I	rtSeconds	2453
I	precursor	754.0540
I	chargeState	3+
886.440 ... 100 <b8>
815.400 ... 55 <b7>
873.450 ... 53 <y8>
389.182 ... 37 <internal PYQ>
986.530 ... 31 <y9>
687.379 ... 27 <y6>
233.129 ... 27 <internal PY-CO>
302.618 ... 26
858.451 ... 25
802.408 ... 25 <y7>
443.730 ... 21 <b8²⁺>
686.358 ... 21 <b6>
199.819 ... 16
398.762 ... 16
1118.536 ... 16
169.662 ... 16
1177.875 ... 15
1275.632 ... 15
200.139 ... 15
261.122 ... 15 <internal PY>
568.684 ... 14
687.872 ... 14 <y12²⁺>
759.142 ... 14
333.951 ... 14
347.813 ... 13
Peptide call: FRPDVAEAPYQLADNNVGRK
Conf.: 90%
Theoretical neutral mass: 2259.1396 Da
Error: +0.2 ppm
Matched intensity: 66%
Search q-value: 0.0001
Organism: Aspergillus brasiliensis
Measured neutral mass: 2259.140 Da
Order taken from the database: F1-A6, P9-Q11, N15-K20

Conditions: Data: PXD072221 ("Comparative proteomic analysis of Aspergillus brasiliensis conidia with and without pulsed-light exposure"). Sample organism: Aspergillus brasiliensis CBS 101740. The proteins had been digested by trypsin. The experiment used Q Exactive HF as its mass spectrometer.